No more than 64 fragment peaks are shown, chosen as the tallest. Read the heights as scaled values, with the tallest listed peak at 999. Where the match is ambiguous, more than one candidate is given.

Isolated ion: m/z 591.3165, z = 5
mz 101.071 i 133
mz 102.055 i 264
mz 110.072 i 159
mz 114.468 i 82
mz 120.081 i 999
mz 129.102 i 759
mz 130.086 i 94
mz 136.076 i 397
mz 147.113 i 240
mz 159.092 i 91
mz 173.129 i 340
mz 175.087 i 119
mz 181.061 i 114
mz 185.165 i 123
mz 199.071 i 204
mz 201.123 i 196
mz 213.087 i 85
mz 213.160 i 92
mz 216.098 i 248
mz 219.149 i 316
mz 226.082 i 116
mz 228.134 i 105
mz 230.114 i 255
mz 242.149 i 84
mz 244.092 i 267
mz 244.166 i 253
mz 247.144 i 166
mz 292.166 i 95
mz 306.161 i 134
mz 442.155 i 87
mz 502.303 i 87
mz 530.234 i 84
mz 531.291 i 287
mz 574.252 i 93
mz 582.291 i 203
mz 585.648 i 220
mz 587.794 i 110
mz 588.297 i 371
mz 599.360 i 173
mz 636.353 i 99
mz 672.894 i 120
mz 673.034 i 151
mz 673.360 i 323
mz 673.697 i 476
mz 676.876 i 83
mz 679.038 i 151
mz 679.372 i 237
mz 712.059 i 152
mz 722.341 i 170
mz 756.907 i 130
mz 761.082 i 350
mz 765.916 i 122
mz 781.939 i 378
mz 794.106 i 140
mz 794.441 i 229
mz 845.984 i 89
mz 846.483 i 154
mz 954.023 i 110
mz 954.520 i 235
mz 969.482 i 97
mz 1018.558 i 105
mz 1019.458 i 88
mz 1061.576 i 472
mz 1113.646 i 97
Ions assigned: 1061.576 -> y8; 531.291 -> y8^2+; 676.876 -> y10^2+ +YK; 781.939 -> y12^2+ +PI; 845.984 -> y13^2+ +K; 954.023 -> y15^2+ +TD; 636.353 -> y15^3+; 679.038 -> y16^3+ +Q; 712.059 -> y17^3+ +V; 761.082 -> y18^3+ +F; 794.106 -> y19^3+ +V; 244.092 -> b2 +NE; 226.082 -> b2-H2O; 442.155 -> b4-H2O; 216.098 -> a2; 502.303 -> internal-KPIY; 599.360 -> internal-PIYKP; 101.071 -> immonium Q; 102.055 -> immonium E; 120.081 -> immonium F; 136.076 -> immonium Y; 679.372 -> y16^3+ iso1; 794.441 -> y19^3+ iso1; 846.483 -> y13^2+ iso1; 954.520 -> y15^2+ iso1
What it could be:
* NEESLVFVQTDKPIYKPEQTVK(+57.02)FR (unlikely)

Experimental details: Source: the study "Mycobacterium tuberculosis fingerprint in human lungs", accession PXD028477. Species listed for the study: Homo sapiens and Mycobacterium tuberculosis H37Rv. The sample: material: exhaled breath condensate; extract: total protein, trypsin digest. Protein cleavage by trypsin. Mass spectrometer used: Q Exactive HF-X.